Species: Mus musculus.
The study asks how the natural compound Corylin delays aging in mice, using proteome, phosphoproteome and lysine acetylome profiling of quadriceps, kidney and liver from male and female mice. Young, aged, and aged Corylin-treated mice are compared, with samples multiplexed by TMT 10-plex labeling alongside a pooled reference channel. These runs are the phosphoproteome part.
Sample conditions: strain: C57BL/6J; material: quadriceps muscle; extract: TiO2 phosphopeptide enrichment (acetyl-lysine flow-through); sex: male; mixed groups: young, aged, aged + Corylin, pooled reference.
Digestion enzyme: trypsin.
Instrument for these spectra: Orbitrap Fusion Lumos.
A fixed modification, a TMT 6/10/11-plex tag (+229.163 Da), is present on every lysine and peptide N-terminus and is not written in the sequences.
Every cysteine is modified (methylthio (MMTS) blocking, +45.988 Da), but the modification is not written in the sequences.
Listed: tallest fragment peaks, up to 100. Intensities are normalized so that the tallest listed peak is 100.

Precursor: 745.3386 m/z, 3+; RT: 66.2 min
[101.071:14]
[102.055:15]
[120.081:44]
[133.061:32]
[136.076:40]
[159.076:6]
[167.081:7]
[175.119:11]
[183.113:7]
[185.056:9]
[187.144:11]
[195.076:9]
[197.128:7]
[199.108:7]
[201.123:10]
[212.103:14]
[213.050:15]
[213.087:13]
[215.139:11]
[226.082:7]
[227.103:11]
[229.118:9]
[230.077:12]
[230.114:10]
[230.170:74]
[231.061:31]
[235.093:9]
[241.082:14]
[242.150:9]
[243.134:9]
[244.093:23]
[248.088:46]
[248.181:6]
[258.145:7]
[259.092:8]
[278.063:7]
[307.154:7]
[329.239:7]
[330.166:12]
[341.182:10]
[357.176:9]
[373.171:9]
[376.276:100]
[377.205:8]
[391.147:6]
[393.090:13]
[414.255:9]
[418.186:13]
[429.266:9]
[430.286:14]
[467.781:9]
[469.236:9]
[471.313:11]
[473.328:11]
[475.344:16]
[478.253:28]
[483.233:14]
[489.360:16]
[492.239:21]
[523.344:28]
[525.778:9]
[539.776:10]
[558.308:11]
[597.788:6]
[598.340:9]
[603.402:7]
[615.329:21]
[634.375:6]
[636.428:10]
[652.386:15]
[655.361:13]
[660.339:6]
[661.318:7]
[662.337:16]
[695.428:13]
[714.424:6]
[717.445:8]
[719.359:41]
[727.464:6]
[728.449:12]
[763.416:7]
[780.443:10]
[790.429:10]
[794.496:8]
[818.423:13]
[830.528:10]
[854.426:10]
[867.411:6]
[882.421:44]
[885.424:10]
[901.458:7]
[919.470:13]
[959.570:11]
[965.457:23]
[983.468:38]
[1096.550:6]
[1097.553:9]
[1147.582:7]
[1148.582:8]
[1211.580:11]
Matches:
1. M[+15.9949]TPSGYTLDQCIQTGVDN (confidence 0.99)
PTMs: oxidation on M1
Formula: C89[13C]4H149N22[15N]O34S3
Calculated monoisotopic mass: 2232.9904 Da
Share of listed intensity explained: 41%
Backbone bonds with an ion: 10 of 17
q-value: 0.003
Protein: Creatine kinase S-type, mitochondrial (Ckmt2, Q6P8J7)
Location: 80-97
Measured neutral mass: 2232.994 Da
Residues the ladder does not order: P3-S4, Q10-V16
Annotation: 230.17 (intact tag) | 248.09 (y2) | 882.42 (b6) | 719.36 (b5) | 136.08 (Imm-Y) | 983.47 (b7) | 133.06 (y1) | 231.06 (y2-NH3) | 478.25 (b2) | 965.46 (b7-H2O) | 662.34 (b4) | 101.07 (Imm-Q) | 393.09 (internal DQC) | 919.47 (b7-CH4SO) | 818.42 (b6-CH4SO) | 655.36 (b5-CH4SO) | 230.08 (y2-H2O) | 330.17 (internal TLD) | 1211.58 (b9) | 854.43 (a6) | 598.34 (b4-CH4SO) | 373.17 (internal TGVD) | 414.26 (b2-CH4SO) | 357.18 (internal LDQ) | 1148.58 (b9-CH4SO iso1) | 377.21 (b1) | 1147.58 (b9-CH4SO) | 258.15 (internal TGV) | 1096.55 (b8) | 391.15 (internal QCI)